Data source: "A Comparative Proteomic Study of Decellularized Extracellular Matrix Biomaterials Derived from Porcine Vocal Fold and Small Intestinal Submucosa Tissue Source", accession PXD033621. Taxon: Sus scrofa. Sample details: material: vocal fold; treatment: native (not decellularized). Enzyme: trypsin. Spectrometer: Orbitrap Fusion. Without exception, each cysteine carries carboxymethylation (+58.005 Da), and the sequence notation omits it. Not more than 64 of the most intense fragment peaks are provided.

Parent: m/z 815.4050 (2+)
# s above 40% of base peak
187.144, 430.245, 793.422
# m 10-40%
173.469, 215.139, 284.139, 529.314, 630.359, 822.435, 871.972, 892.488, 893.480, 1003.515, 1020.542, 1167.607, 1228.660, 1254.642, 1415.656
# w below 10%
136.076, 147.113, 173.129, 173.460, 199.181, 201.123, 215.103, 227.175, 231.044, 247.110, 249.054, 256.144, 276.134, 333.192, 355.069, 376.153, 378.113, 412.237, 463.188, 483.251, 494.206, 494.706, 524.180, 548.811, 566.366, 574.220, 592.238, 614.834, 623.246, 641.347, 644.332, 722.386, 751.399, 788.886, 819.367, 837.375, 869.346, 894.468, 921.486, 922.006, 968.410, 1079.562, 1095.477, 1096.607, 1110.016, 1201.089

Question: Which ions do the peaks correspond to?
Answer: imm. Y (136.076) | y1 (147.113) | internal TV-28 (173.129) | a2 (187.144) | internal TV (201.123) | b2 (215.139) | internal CS-18 (231.044) | internal CS (249.054) | internal PW-28 (256.144) | internal FQ (276.134) | internal PW (284.139) | y2 (333.192) | b3 (376.153) | y3 (430.245) | b4 (463.188) | internal CSFQ (524.180) | y4 (529.314) | b5-18 (592.238) | y5 (630.359) | y6 (793.422) | b7-18 (819.367) | b7 (837.375) | y7 (892.488) | y8-17 (1003.515) | y8 (1020.542) | y9 (1167.607) | y10 (1254.642) | y11 (1415.656)

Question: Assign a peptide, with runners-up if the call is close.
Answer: {"TLCSFQVYTVPWK": 0.99}

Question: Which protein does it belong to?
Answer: Cystatin C (CST3, A0A8D1FEU4), residues 170 to 182; the same sequence is also encoded elsewhere (other genes: 1).

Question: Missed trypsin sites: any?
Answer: No.

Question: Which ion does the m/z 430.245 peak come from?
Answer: The ion observed at m/z 430.245 is y3. It represents the last 3 residues (PWK), charge 1+.

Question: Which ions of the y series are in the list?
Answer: y1, y2, y3, y4, y5, y6, y7, y8, y9, y10 and y11.